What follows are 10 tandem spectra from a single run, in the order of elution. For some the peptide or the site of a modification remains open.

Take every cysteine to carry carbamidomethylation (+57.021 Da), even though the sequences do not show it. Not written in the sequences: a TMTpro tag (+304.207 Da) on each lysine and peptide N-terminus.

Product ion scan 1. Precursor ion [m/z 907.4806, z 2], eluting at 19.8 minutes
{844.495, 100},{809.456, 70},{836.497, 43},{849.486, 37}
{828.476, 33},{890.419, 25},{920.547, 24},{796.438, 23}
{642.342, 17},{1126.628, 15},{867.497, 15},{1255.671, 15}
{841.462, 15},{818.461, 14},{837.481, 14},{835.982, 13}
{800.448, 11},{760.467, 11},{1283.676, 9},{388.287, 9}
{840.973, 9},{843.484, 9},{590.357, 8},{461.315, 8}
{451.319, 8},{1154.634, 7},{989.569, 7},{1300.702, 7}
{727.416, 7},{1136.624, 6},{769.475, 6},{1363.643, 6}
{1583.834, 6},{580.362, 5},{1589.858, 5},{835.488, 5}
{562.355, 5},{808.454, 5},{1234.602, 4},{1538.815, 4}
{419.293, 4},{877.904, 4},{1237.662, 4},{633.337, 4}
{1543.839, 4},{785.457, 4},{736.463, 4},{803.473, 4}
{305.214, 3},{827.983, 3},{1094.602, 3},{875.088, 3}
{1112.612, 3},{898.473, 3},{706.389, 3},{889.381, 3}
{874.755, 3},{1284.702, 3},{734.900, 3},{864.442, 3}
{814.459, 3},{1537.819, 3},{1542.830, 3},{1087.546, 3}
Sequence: REHS(+79.97)PSREK - very strong, 98%
PTMs: phosphorylation on S4
Monoisotopic mass: 1812.9493 Da
Explained peaks: 305.214 tag ion, 451.319 y1, 461.315 b1, 562.355 y2-H2O, 580.362 y2, 590.357 b2, 633.337 b8-H3PO4²⁺, 727.416 b3, 736.463 y3, 796.438 b4-H3PO4, 898.473 precursor-H2O²⁺, 920.547 y5, 989.569 y6-H3PO4, 1087.546 y6, 1126.628 y7-H3PO4, 1136.624 b7-H3PO4, 1234.602 b7, 1255.671 y8-H3PO4, 1363.643 b8

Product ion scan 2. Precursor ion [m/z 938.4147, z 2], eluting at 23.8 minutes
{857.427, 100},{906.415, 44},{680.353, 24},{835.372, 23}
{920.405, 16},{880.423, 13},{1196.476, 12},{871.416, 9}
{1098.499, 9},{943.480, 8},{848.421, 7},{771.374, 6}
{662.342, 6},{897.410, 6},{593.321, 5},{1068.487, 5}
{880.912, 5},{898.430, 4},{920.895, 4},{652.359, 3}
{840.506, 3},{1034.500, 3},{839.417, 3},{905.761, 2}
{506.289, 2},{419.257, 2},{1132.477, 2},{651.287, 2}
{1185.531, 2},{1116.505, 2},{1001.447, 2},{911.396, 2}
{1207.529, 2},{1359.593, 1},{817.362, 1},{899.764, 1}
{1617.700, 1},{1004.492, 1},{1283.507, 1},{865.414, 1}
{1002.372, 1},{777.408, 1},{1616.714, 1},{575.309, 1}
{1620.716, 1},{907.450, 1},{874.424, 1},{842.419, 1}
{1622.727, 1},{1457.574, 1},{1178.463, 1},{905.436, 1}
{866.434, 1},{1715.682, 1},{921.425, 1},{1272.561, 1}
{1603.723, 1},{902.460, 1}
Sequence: NSSSPPS(+79.97)PSSM(+15.99)NQR - very strong, 99%
PTMs: phosphorylation on S7 and oxidation on M11
Monoisotopic mass: 1874.8154 Da
Explained peaks: 419.257 b1, 506.289 b2, 575.309 b3-H2O, 593.321 b3, 651.287 y5, 652.359 a4, 662.342 b4-H2O, 680.353 b4, 771.374 y7-CH4SO, 777.408 b5, 817.362 y7-H2O, 835.372 y7, 857.427 b6-NH3, 906.415 precursor-CH4SO²⁺, 943.480 b7-H3PO4, 1001.447 y9-H3PO4, 1002.372 y8, 1098.499 y10-H3PO4, 1132.477 y10-CH4SO, 1178.463 y10-H2O, 1185.531 y11-H3PO4, 1196.476 y10, 1207.529 b9-H2O, 1272.561 y12-H3PO4, 1283.507 y11, 1359.593 y13-H3PO4, 1457.574 y13, 1603.723 b13-H3PO4

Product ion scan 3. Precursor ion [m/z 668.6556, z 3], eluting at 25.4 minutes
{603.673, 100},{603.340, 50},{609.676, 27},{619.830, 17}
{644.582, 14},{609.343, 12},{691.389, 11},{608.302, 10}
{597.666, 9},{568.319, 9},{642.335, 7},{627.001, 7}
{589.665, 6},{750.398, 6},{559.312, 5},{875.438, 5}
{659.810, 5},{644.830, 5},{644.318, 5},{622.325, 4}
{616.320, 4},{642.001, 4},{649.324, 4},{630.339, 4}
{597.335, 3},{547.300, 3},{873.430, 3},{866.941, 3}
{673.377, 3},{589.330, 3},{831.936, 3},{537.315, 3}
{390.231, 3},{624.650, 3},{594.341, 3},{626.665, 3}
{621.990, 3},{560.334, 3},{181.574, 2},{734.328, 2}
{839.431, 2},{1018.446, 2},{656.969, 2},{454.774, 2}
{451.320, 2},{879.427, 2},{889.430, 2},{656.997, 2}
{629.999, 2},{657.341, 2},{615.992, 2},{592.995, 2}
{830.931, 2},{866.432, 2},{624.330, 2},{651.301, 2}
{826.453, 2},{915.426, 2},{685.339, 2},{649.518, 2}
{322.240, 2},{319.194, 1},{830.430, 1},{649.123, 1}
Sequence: YRQRS(+79.97)AS(+79.97)PGPPPAR - moderate, 80%; or Y(+79.97)RQRSAS(+79.97)PGPPPAR - very weak, 10%
Explained peaks for the first candidate: 454.774 b4²⁺, 537.315 y5, 594.341 y6, 608.302 b7-H3PO4²⁺, 685.339 b9-H3PO4²⁺, 691.389 y7, 734.328 b9²⁺, 866.432 b13-H3PO4²⁺, 866.941 b13-H3PO4²⁺ 13C, 915.426 b13²⁺

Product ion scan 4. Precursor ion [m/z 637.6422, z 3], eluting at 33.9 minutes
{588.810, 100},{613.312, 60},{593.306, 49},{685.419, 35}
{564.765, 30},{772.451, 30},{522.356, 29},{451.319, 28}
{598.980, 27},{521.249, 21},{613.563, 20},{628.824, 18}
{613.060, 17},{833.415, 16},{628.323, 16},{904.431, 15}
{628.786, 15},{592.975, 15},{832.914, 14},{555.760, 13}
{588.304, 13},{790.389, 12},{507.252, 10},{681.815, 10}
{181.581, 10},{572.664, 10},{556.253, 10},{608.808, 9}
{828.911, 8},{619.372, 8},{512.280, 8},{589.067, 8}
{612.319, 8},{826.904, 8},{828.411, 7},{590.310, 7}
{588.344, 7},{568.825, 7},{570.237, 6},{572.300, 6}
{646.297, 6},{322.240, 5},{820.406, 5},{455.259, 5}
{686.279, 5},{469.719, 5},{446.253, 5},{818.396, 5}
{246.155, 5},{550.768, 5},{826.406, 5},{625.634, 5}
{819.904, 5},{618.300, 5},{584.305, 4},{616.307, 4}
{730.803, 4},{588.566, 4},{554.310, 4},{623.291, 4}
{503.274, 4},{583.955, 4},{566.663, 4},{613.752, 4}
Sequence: S(+79.97)ESAENHSYAK - weak, 55%; or SES(+79.97)AENHSYAK - weak, 45%
Explained peaks for the first candidate: 446.253 y5-H2O²⁺, 451.319 y1, 455.259 y5²⁺, 503.274 b2-H3PO4, 512.280 y6²⁺, 521.249 b7-H3PO4²⁺, 522.356 y2, 564.765 b8-H3PO4²⁺, 570.237 b7²⁺, 590.310 b3-H3PO4, 612.319 y8²⁺, 613.752 b8²⁺, 646.297 b9-H3PO4²⁺, 681.815 b10-H3PO4²⁺, 685.419 y3, 686.279 b9-H2O²⁺, 730.803 b10²⁺, 772.451 y4, 790.389 b5-H3PO4, 904.431 b6-H3PO4

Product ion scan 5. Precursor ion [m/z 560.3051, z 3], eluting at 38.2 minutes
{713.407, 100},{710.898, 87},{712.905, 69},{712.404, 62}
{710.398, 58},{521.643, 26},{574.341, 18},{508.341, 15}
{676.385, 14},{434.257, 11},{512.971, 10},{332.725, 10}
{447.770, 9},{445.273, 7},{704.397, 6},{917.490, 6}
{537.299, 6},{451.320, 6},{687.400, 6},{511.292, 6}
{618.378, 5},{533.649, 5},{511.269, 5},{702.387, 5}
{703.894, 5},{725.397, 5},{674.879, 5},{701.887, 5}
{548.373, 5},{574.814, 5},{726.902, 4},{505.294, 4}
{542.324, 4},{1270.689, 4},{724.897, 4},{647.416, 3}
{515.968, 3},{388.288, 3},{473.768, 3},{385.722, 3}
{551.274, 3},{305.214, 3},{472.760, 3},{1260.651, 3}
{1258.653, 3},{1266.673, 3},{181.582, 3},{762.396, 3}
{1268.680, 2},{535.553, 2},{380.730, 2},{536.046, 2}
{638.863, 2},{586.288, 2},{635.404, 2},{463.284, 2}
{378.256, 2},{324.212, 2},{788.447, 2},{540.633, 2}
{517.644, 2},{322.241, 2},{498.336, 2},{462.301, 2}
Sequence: EALS(+79.97)TERGK - very strong, 98%
PTMs: phosphorylation on S4
Monoisotopic mass: 1677.8948 Da
Explained peaks: 305.214 tag ion, 324.212 y3-NH3²⁺, 332.725 y3²⁺, 434.257 b1, 447.770 y5²⁺, 451.320 y1, 505.294 b2, 508.341 y2, 537.299 b7-H3PO4²⁺, 574.341 y8-H3PO4²⁺, 586.288 b7²⁺, 618.378 b3, 647.416 y3-NH3, 687.400 b4-H3PO4, 788.447 b5-H3PO4, 917.490 b6-H3PO4

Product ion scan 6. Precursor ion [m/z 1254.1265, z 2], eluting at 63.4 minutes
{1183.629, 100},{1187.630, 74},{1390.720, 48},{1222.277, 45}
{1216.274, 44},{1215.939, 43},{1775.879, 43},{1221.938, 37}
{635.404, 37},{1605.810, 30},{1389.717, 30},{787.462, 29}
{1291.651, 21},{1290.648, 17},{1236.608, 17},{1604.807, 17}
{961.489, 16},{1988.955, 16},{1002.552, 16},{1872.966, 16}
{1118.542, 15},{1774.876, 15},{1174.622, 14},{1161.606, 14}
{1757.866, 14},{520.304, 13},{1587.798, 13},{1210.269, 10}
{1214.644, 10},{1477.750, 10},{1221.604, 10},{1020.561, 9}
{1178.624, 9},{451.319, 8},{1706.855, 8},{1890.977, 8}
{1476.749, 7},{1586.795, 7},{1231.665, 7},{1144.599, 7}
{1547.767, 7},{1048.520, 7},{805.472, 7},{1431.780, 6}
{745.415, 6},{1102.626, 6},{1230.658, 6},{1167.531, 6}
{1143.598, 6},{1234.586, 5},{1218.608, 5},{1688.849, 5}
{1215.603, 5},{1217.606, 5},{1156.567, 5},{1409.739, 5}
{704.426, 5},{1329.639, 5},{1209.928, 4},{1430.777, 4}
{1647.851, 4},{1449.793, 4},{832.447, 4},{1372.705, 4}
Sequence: SQPQSESIEVSQTS(+79.97)PSK - very strong, 98%
PTMs: phosphorylation on S14
Monoisotopic mass: 2506.2449 Da
Explained peaks: 451.319 y1, 520.304 b2, 635.404 y3, 704.426 y4-H3PO4, 745.415 b4, 805.472 y5-H3PO4, 832.447 b5, 961.489 b6, 1020.561 y7-H3PO4, 1048.520 b7, 1118.542 y7, 1143.598 b8-H2O, 1144.599 b8-H2O 13C, 1161.606 b8, 1217.606 y8, 1218.608 y8 13C, 1290.648 b9, 1291.651 b9 13C, 1389.717 b10, 1390.720 b10 13C, 1476.749 b11, 1477.750 b11 13C, 1586.795 b12-H2O, 1587.798 b12-H2O 13C, 1604.807 b12, 1605.810 b12 13C, 1774.876 b14-H3PO4

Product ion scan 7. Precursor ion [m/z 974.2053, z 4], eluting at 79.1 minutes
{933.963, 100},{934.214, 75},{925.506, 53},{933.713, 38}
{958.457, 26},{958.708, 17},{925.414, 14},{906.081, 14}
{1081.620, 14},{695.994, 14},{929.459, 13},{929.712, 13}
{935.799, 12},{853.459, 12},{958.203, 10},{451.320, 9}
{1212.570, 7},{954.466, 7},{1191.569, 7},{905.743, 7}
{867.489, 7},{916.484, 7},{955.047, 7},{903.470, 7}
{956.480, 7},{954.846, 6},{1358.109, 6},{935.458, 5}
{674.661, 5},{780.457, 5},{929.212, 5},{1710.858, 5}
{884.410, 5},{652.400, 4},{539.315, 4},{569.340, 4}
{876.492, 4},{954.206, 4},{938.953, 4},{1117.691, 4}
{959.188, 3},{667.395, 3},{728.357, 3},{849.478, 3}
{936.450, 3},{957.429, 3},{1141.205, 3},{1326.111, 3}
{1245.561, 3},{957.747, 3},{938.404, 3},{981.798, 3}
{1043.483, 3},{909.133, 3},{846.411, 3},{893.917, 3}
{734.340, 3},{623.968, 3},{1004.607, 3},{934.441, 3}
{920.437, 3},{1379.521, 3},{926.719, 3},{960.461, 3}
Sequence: AYLQSITPQGYS(+79.97)DSEERESM(+15.99)PRDGESEK - moderate, 80%; or AYLQSITPQGYSDS(+79.97)EERESM(+15.99)PRDGESEK - very weak, 10%
Explained peaks for the first candidate: 451.320 y1, 539.315 b2, 623.968 y13³⁺, 652.400 b3, 667.395 y3, 695.994 y15³⁺, 728.357 y10²⁺, 734.340 y16³⁺, 780.457 b4, 849.478 b5-H2O, 853.459 y5, 867.489 b5, 935.458 y13²⁺, 938.404 y21³⁺, 958.203 precursor-CH4SO⁴⁺, 958.457 precursor-CH4SO⁴⁺ 13C, 958.708 precursor-CH4SO⁴⁺ 13C2, 1043.483 y15²⁺, 1081.620 b7, 1245.561 y19-H3PO4²⁺, 1358.109 y21-H3PO4²⁺, 1710.858 b13-H3PO4

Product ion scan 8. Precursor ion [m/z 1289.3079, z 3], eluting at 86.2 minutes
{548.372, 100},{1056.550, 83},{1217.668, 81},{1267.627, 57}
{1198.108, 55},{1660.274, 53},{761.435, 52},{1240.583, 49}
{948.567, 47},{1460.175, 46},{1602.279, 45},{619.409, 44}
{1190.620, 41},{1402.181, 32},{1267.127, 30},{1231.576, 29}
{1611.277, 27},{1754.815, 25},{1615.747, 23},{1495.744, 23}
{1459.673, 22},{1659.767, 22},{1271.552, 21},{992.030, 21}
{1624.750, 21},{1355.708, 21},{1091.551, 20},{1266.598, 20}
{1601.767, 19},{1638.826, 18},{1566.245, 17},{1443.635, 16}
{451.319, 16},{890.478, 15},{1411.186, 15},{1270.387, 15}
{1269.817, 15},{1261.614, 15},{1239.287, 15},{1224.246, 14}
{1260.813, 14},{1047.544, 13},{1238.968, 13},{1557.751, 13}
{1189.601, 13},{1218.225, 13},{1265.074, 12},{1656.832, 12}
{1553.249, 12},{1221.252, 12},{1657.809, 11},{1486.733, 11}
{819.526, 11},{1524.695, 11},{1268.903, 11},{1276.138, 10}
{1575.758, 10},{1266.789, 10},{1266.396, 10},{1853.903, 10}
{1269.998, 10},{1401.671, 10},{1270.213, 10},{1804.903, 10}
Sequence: IEVDESNVGSSKEEPGESS(+79.97)PGDETVAPK - strong, 85%; or IEVDESNVGSSKEEPGES(+79.97)SPGDETVAPK - very weak, 15%
PTMs: phosphorylation on S19
Monoisotopic mass: 3864.8976 Da
Explained peaks for the first candidate: 451.319 y1, 548.372 y2, 619.409 y3, 761.435 b4, 819.526 y5, 890.478 b5, 948.567 y6, 992.030 b13²⁺, 1047.544 b14-H2O²⁺, 1056.550 b14²⁺, 1091.551 b7, 1189.601 b17-NH3²⁺, 1190.620 b8, 1198.108 b17²⁺, 1217.668 y9, 1276.138 b19-H3PO4²⁺, 1459.673 b22²⁺, 1460.175 b22²⁺ 13C, 1553.249 y24²⁺, 1615.747 b25-NH3²⁺, 1656.832 y14-H3PO4, 1659.767 b26²⁺, 1660.274 y26²⁺, 1754.815 y14

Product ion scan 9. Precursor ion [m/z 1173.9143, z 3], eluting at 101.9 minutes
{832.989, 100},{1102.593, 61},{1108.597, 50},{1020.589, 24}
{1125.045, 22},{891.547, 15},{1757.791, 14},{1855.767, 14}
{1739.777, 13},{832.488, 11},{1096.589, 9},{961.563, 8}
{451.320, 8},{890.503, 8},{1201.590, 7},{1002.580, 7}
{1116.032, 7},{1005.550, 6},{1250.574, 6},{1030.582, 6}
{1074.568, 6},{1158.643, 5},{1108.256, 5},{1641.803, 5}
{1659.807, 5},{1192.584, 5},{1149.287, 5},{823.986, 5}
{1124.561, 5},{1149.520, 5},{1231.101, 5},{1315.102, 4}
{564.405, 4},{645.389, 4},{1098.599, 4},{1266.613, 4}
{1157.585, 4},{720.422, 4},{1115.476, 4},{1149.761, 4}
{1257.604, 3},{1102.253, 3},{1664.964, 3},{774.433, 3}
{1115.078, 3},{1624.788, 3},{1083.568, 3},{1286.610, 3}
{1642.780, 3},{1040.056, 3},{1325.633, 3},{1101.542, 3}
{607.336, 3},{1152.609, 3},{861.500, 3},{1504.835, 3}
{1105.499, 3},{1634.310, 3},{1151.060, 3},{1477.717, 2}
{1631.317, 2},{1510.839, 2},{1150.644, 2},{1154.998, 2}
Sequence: SGSALLQS(+79.97)QSS(+79.97)TEDPKDEPTELK - moderate, 70%; or SGSALLQS(+79.97)QS(+79.97)STEDPKDEPTELK - very weak, 20%; or SGSALLQSQS(+79.97)S(+79.97)TEDPKDEPTELK - very weak, 10%
Explained peaks for the first candidate: 451.320 y1, 564.405 y2, 607.336 b4, 645.389 internal DPK, 720.422 b5, 774.433 internal EDPK, 823.986 y9-H2O²⁺, 832.989 y9²⁺, 890.503 y10²⁺, 891.547 y5, 961.563 b7, 1002.580 y6-H2O, 1005.550 y12²⁺, 1020.589 y6, 1030.582 b8-H3PO4, 1040.056 y13-H3PO4²⁺, 1083.568 y14-H3PO4²⁺, 1158.643 b9-H3PO4, 1201.590 b17-H3PO4²⁺, 1231.101 y16-H3PO4²⁺, 1250.574 b17²⁺, 1315.102 b18²⁺, 1325.633 b10-H2O, 1664.964 y9, 1757.791 b14-H3PO4, 1855.767 b14

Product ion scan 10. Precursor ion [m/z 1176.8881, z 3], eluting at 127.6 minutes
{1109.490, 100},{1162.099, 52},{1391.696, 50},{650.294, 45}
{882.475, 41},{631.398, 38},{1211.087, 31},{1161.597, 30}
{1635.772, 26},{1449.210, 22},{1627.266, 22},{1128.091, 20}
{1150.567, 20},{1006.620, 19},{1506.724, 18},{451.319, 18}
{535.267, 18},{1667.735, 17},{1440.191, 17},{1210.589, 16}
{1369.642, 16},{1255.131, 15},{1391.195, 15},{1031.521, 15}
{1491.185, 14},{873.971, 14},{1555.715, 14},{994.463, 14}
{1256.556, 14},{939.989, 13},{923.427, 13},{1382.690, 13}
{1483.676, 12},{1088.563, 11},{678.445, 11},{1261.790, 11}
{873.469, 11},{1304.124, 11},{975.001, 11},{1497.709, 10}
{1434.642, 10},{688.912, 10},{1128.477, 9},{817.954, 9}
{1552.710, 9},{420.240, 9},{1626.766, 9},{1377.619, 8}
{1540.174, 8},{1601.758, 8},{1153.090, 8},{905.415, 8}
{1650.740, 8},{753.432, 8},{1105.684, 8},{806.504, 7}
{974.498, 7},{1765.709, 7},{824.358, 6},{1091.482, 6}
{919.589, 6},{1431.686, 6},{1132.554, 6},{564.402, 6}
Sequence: DDDSSVADFLNS(+79.97)DEEEDRVSLQNLK - very strong, 99%
PTMs: phosphorylation on S12
Monoisotopic mass: 3527.6438 Da
Explained peaks: 420.240 b1, 451.319 y1, 535.267 b2, 564.402 y2, 631.398 y8²⁺, 650.294 b3, 678.445 y3, 688.912 y9²⁺, 753.432 y10²⁺, 806.504 y4, 817.954 y11²⁺, 824.358 b5, 873.469 y12-H2O²⁺, 873.971 y12-H2O²⁺ 13C, 882.475 y12²⁺, 905.415 b6-H2O, 919.589 y5, 923.427 b6, 939.989 y13²⁺, 974.498 y14-H3PO4²⁺, 975.001 y14-H3PO4²⁺ 13C, 994.463 b7, 1006.620 y6, 1031.521 y15-H3PO4²⁺, 1091.482 b8-H2O, 1105.684 y7, 1109.490 b8, 1161.597 y17-H3PO4²⁺, 1162.099 y17-H3PO4²⁺ 13C, 1210.589 y17²⁺, 1211.087 y17²⁺ 13C, 1256.556 b9, 1261.790 y8, 1369.642 b10, 1391.195 y22-H3PO4²⁺, 1440.191 y22²⁺, 1483.676 b11, 1497.709 y23²⁺, 1552.710 b12-H3PO4, 1667.735 b13-H3PO4, 1765.709 b13

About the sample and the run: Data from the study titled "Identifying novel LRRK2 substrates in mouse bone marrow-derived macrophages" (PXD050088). The sample is from Mus musculus. Cells lysed in urea buffer, reduced, alkylated, digested with LysC and trypsin, TMTpro 16-plex labelled and pooled. Phosphopeptides enriched by sequential metal oxide affinity chromatography (SMOAC), basic reversed-phase fractionated, analysed on an Orbitrap Eclipse with HCD MS2 or SPS MS3. Digest: trypsin. The instrument was Orbitrap Eclipse, and the fragmentation method was CID.